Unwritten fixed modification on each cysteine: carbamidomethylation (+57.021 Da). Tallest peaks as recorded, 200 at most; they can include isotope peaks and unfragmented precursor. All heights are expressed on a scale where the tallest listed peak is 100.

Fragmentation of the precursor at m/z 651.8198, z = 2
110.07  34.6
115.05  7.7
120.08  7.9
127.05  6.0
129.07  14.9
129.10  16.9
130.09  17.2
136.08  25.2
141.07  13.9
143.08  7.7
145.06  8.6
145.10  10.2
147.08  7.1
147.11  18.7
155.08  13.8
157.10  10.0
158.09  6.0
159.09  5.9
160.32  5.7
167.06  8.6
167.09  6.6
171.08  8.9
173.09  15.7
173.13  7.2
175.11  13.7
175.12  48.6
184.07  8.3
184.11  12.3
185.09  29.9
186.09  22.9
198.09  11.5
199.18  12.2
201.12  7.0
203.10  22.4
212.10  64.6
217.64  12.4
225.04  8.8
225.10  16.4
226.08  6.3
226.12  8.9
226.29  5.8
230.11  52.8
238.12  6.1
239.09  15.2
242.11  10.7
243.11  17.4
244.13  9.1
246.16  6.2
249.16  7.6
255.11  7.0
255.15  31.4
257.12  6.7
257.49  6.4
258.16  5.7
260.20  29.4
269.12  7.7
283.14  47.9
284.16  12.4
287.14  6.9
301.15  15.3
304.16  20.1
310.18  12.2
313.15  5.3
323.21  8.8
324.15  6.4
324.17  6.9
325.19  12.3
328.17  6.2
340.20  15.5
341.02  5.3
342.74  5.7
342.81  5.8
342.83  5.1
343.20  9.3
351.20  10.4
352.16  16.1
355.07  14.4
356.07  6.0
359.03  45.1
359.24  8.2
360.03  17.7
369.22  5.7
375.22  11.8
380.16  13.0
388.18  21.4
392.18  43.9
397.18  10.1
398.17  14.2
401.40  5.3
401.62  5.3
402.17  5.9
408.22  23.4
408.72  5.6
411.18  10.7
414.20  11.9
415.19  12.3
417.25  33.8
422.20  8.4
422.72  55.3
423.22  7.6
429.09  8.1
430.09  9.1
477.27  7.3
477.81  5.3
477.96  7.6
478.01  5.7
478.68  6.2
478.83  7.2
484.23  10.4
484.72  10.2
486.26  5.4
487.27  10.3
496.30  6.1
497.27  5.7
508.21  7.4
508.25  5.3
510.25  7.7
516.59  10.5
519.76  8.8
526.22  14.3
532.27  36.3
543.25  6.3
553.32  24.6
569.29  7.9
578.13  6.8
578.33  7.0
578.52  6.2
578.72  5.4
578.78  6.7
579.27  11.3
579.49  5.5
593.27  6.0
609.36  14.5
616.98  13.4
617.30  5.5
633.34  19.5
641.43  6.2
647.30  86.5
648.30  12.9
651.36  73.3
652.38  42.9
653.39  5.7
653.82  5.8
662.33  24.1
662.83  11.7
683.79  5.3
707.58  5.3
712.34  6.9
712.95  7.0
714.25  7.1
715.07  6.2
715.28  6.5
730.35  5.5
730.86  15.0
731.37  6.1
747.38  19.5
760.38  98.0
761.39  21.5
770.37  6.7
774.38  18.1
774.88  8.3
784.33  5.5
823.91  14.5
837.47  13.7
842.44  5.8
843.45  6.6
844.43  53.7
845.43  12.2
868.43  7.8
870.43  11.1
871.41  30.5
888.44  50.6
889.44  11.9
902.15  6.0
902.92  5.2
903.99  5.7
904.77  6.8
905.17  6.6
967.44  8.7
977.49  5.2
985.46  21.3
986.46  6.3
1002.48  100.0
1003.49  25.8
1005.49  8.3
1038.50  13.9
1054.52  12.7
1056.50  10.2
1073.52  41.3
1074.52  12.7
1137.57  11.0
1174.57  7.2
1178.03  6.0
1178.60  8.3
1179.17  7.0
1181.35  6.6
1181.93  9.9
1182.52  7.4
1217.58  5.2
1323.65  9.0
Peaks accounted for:
m/z 129.07: b2
m/z 145.10: internal AT-CO
m/z 155.08: internal AT-H2O
m/z 158.09: y1-NH3
m/z 173.09: internal AT
m/z 175.12: y1
m/z 186.09: internal AN
m/z 212.10: b3-H2O
m/z 226.12: internal ATA-H2O
m/z 230.11: b3
m/z 243.11: internal NQ
m/z 244.13: internal ATA
m/z 283.14: b4-H2O
m/z 287.14: y2-NH3
m/z 301.15: b4
m/z 304.16: y2
m/z 397.18: b5-H2O
m/z 398.17: b5-NH3
m/z 415.19: b5
m/z 417.25: y3
m/z 526.22: b6-NH3
m/z 532.27: y4
m/z 543.25: b6
m/z 578.78: y10-H2O^2
m/z 579.27: y10-NH3^2
m/z 647.30: y5
m/z 648.30: y5 iso1
m/z 760.38: y6
m/z 761.39: y6 iso1
m/z 870.43: y7-H2O
m/z 871.41: y7-NH3
m/z 888.44: y7
m/z 889.44: y7 iso1
m/z 985.46: y8-NH3
m/z 986.46: y8-NH3 iso1
m/z 1002.48: y8
m/z 1003.49: y8 iso1
m/z 1056.50: y9-NH3
m/z 1073.52: y9
m/z 1074.52: y9 iso1
m/z 1174.57: y10
Top hit: GATANQLDDLER
Match probability: 0.99
Mods: none
Explained intensity: 37%
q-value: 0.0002
Source protein: CCT-theta (A0A0F7SXH2)
Organism: Phaffia rhodozyma
Precursor neutral mass: 1301.625 Da
Order not shown by the fragments: G1-A2

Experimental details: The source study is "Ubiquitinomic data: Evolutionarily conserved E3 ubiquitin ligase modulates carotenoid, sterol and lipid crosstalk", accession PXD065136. The sample was prepared from Phaffia rhodozyma. The study asks how the E3 ubiquitin ligase PTR1 regulates carotenoid, sterol and lipid metabolism in the astaxanthin-producing yeast Xanthophyllomyces dendrorhous. Ubiquitinated peptides from wild-type strain CBS 6938 cells were compared with those from a PTR1-disrupted mutant. Experimental condition: strain: CBS 6938; genotype: wild type; material: cells; time: 12 h culture; extract: K-ε-GG ubiquitin remnant peptide enrichment. Peptides were produced with trypsin as the protease. Tandem mass spectra were obtained on Q Exactive HF-X by means of HCD fragmentation.